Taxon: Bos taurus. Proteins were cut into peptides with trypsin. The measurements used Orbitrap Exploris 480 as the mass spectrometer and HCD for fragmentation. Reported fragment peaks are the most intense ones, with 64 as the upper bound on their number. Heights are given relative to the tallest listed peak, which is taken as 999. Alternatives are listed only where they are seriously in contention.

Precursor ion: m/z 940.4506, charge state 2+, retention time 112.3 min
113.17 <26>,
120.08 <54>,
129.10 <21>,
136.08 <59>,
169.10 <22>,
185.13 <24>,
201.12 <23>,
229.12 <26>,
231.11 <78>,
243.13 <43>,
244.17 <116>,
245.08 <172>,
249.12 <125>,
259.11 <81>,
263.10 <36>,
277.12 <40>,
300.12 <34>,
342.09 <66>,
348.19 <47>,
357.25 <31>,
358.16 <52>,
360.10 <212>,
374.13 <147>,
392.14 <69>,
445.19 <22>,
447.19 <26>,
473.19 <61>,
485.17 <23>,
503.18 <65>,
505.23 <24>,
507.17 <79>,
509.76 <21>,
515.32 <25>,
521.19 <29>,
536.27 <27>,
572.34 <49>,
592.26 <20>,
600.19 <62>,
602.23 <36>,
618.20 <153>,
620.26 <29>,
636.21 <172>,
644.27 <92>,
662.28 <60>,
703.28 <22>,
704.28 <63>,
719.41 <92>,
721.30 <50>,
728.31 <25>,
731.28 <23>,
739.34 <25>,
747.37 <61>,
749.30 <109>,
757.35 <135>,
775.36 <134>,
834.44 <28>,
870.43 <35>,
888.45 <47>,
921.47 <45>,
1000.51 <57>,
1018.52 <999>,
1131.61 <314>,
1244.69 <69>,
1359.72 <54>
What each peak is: 244.17 -> y2 +PK; 357.25 -> y3 +L; 515.32 -> y5 +GT; 572.34 -> y6 +G; 719.41 -> y7 +F; 834.44 -> y8 +D; 921.47 -> y9 +S; 1018.52 -> y10 +P; 509.76 -> y10 2+; 1131.61 -> y11 +L; 1244.69 -> y12 +I; 1359.72 -> y13 +D; 277.12 -> b2 +EF; 392.14 -> b3 +D; 521.19 -> b4 +E; 636.21 -> b5 +D; 749.30 -> b6 +I; 129.10 -> y1-H2O; 1000.51 -> y10-H2O; 259.11 -> b2-H2O; 374.13 -> b3-H2O; 503.18 -> b4-H2O; 618.20 -> b5-H2O; 249.12 -> a2; 721.30 -> a6; 201.12 -> int DI-CO; 229.12 -> int DI; 245.08 -> int DE; 263.10 -> int FD; 300.12 -> int PSD; 342.09 -> int DED-H2O; 358.16 -> int EDI; 360.10 -> int DED; 447.19 -> int PSDF; 473.19 -> int DEDI; 507.17 -> int FDED; 120.08 -> Imm-F
Shortlist:
- EFDEDILPSDFGGTLPK, very strong
Modified residues: none
Theoretical neutral mass: 1878.8887 Da
Bonds covered: 13 of 16
Protein: Retinaldehyde-binding protein 1 (RLBP1, P10123)
Peptide ends: one end was not made by the enzyme
Order taken from the database: E1-F2, G13-T14, P16-K17